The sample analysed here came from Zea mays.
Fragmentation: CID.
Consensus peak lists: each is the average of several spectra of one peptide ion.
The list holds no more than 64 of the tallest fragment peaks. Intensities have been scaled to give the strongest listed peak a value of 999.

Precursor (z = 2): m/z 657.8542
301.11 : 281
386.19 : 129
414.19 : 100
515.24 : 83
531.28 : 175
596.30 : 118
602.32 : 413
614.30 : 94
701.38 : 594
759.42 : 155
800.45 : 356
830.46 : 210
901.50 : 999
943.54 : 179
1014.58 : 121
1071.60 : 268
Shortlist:
* DQGITVVAGVEAR: 99%
PTMs: none; Monoisotopic mass: 1313.6939 Da; Cleavages seen: 7 of 12; Stretches of unproven order: D1-Q2, G9-R13
Peak assignments:
y9: 901.50
y7: 701.38
y6: 602.32
y8: 800.45
b3: 301.11
y11: 1071.60
y5: 531.28
a4: 386.19
y10: 1014.58
b6-H2O: 596.30
b4: 414.19
b6: 614.30
b5: 515.24